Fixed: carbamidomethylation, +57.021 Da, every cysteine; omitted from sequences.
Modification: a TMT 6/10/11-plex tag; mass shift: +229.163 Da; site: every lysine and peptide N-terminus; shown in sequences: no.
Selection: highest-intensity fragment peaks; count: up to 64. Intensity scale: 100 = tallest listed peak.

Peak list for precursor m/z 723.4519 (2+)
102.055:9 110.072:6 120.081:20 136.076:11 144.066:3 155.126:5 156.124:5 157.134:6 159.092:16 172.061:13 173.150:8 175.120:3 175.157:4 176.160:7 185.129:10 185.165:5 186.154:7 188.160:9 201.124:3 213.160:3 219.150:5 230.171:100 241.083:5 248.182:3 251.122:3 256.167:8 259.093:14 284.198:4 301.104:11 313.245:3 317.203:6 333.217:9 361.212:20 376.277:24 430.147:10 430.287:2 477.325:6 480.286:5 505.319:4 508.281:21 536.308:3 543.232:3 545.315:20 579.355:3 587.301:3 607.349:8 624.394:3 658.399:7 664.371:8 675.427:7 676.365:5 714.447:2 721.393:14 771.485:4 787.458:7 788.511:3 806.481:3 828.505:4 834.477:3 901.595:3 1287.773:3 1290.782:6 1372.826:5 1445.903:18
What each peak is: 376.277 is y1+ +K | 505.319 is y2+ +E | 675.427 is y4+ +GL | 788.511 is y5+ +L | 901.595 is y6+ +L | 317.203 is b1+ +S | 430.287 is b2+ +L | 545.315 is b3+ +D | 658.399 is b4+ +L | 771.485 is b5+ +L | 828.505 is b6+ +G | 714.447 is precursor-H2O++ | 1445.903 is precursor+ | 102.055 is immonium E | 230.171 is tag ion
Assignment: SLDLLGLEK, 0.99
Modified residues: only the fixed ones; Monoisotopic mass: 1444.8907 Da; Matched intensity: 38%; Bonds covered: 8 of 8; Species: Homo sapiens; Neutral mass: 1444.889 Da; Residues whose order the peaks leave open: none

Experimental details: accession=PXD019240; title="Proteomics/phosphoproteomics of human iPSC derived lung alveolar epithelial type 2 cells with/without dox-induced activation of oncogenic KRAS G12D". Origin (species): Homo sapiens. Experimental condition: strain: iPSC line with NKX2-1 GFP and SFTPC tdTomato reporters; material: iPSC-derived alveolar epithelial type 2 cells; genotype: doxycycline-inducible KRAS G12D in AAVS1; extract: whole proteome; tmt mix: doxycycline vs vehicle. Digestion enzyme: trypsin. Data were collected on Q Exactive HF-X. The peak lists were processed by MaxQuant, which moves fragments of known charge to their 1+ m/z.